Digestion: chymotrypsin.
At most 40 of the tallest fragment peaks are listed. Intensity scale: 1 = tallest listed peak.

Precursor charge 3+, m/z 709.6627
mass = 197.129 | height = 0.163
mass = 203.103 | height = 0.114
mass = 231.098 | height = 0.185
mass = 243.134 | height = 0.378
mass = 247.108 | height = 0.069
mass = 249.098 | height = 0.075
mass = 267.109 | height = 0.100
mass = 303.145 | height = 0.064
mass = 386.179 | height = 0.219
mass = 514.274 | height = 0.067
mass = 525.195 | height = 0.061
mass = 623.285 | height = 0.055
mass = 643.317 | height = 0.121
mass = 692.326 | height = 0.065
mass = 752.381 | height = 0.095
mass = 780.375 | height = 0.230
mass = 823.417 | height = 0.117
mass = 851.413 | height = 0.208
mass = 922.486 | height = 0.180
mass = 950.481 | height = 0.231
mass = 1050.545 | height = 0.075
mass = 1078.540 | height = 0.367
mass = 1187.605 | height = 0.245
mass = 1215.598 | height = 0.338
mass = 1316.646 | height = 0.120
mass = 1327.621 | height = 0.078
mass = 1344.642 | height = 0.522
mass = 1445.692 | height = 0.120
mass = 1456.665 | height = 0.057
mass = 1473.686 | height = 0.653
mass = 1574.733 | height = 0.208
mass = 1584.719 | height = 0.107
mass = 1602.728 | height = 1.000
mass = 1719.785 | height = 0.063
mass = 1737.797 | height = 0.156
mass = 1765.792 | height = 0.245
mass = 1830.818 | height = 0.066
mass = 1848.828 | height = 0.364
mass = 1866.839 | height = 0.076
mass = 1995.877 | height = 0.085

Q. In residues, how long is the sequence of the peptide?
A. It contains 17 residues.

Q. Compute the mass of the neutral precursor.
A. 2125.966 Da, calculated as (m/z − 1.00728) × 3.

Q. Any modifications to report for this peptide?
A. No modifications to list.

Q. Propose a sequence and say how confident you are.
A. RNDKEHAVQHEEEYTEL
Probability: 99%
Alternatives: n/a

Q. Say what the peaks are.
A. 386.179 = b3 +RND, 514.274 = b4 +K, 643.317 = b5 +E, 780.375 = b6 +H, 851.413 = b7 +A, 950.481 = b8 +V, 1078.540 = b9 +Q, 1215.598 = b10 +H, 1344.642 = b11 +E, 1473.686 = b12 +E, 1602.728 = b13 +E, 1765.792 = b14 +Y, 1866.839 = b15 +T, 1995.877 = b16 +E, 243.134 = y2-18, 1327.621 = b11-17, 1456.665 = b12-17, 1584.719 = b13-18, 1848.828 = b15-18, 752.381 = a6, 823.417 = a7, 922.486 = a8, 1050.545 = a9, 1187.605 = a10, 1316.646 = a11, 1445.692 = a12, 1574.733 = a13, 1737.797 = a14, 203.103 = int(TE-28), 231.098 = int(TE), 249.098 = int(EH-18), 267.109 = int(EH), 525.195 = int(HEEE)

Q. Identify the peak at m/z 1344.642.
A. That's b11 at m/z 1344.642, in other words the first 11 residues (RNDKEHAVQHE), charge 1+.